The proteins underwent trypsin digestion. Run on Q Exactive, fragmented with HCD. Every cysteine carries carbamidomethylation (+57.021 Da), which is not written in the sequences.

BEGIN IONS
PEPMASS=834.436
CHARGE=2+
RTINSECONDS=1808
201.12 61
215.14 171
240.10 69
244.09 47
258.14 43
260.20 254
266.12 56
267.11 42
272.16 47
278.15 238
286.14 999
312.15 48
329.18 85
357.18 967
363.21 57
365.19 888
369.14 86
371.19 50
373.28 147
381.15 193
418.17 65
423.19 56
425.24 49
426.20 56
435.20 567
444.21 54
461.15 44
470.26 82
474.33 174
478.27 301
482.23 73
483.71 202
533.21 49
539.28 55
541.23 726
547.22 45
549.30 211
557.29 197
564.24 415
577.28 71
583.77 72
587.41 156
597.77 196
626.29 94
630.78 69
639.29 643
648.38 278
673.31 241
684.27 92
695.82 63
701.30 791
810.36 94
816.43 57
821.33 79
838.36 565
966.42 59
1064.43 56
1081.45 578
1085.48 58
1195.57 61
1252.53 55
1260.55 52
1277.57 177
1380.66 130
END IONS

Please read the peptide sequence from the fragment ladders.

The precursor sits at m/z 834.436 with charge 2+, so the neutral mass is 1666.857 Da.

From the C-terminus, the y series, with water plus one proton (19.018) as its origin:
y2 260.20: +241.18 = a gap (could be K + L/I, in either order)
y3 373.28: +113.08 = L/I
y4 474.33: +101.05 = T
y5 587.41: +113.08 = L/I
Step from the final y ion to the whole peptide (MH+): 1080.45 = an unread stretch

Starting from a proton (1.007), the b series reads from the N-terminus:
b 435.20: +434.19 = an unread stretch
b 564.24: +129.04 = E
b 701.30: +137.06 = H
b 838.36: +137.06 = H
b 966.42: +128.06 = Q
b 1081.45: +115.03 = D

The steps fix <434.19>EHHQDLTL<241.18>, where a mass stands for residues that they leave open. Any L could be I.

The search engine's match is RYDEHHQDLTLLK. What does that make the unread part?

RYD weighs 434.191, for the gap of 434.19.
LK weighs 241.179, for the gap of 241.18.
Calculated mass 1666.843 Da; observed 1666.857 Da.

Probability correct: 0.90
Ion assignments: 260.20 -> y2; 373.28 -> y3; 474.33 -> y4; 587.41 -> y5; 435.20 -> b3; 564.24 -> b4; 701.30 -> b5; 838.36 -> b6; 966.42 -> b7; 483.71 -> b7²⁺; 1081.45 -> b8; 541.23 -> b8²⁺; 597.77 -> b9²⁺; 418.17 -> b3-NH3; 547.22 -> b4-NH3; 684.27 -> b5-NH3; 821.33 -> b6-NH3; 1064.43 -> b8-NH3; 1277.57 -> b10-H2O; 639.29 -> b10-H2O²⁺; 695.82 -> b11-H2O²⁺; 810.36 -> a6; 215.14 -> internal LT; 244.09 -> internal QD; 266.12 -> internal HQ; 267.11 -> internal EH; 357.18 -> internal QDL; 381.15 -> internal HQD